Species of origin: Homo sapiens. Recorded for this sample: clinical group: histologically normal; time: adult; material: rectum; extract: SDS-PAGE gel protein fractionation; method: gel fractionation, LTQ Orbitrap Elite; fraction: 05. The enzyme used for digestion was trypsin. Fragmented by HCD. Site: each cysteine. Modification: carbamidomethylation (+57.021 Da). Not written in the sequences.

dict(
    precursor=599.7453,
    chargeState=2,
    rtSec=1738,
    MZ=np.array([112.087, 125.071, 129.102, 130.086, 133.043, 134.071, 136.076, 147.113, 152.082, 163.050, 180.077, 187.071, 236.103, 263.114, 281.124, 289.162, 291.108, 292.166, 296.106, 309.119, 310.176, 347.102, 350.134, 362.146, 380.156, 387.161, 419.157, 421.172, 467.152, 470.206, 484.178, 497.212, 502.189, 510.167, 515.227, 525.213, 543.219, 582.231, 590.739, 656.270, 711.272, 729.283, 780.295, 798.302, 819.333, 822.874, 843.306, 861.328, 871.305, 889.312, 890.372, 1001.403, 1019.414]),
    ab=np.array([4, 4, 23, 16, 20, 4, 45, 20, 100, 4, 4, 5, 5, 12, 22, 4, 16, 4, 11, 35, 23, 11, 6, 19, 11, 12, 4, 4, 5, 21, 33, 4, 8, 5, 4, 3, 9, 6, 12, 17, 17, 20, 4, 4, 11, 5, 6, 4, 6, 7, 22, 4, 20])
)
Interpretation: (ac)-HEAYGECYK, 0.99
Modified residues: acetylation on the N-terminus
Elemental formula: C52H71N13O18S
Precursor error: -0.0 ppm
Matched intensity: 81%
Protein's organism: Homo sapiens
Neutral mass: 1197.476 Da
Stretches of unproven order: G5-E6
What each peak is:
129.102 y1-H2O
130.086 y1-NH3
133.043 immonium C(cam)
136.076 immonium Y
147.113 y1
152.082 a1
180.077 b1
187.071 internal-GE
281.124 a2
291.108 b2-H2O
292.166 y2-H2O
309.119 b2
310.176 y2
347.102 internal-GEC
350.134 internal-YGE
362.146 b3-H2O
380.156 b3
421.172 internal-EAYG
470.206 y3
510.167 internal-YGEC
515.227 a4
525.213 b4-H2O
543.219 b4
582.231 b5-H2O
590.739 precursor-H2O^2
656.270 y5
711.272 b6-H2O
729.283 b6
819.333 y6
871.305 b7-H2O
889.312 b7
890.372 y7
1001.403 y8-H2O
1019.414 y8